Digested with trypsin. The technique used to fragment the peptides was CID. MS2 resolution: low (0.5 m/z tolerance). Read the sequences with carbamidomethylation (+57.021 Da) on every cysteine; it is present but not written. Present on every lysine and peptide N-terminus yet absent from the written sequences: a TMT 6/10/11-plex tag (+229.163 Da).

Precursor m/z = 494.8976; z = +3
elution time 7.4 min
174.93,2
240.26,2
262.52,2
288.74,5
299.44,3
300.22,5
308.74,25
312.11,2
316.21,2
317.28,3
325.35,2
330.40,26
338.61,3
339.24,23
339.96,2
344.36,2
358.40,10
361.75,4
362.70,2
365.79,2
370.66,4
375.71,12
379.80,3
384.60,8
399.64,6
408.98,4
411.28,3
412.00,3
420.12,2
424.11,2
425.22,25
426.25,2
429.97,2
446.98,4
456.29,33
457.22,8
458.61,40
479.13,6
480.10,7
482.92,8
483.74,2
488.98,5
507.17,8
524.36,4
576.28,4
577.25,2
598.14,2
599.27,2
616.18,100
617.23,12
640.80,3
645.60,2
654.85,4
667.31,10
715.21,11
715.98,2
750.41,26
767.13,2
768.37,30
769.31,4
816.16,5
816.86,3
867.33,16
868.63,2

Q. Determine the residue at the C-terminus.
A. Arginine, i.e. R.

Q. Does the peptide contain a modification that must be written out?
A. No modifications to list.

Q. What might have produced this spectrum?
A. NYCTVCGSHR
Certainty: almost certain, 99%

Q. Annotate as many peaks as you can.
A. 174.93 y1 | 456.29 y4 | 616.18 y5 | 308.74 y5++ | 715.21 y6 | 358.40 y6++ | 816.16 y7 | 507.17 b2 | 667.31 b3 | 768.37 b4 | 384.60 b4++ | 867.33 b5 | 654.85 b9++ | 750.41 b4-H2O | 425.22 b5-H2O++ | 479.13 a2 | 457.22 y4 iso1 | 617.23 y5 iso1 | 769.31 b4 iso1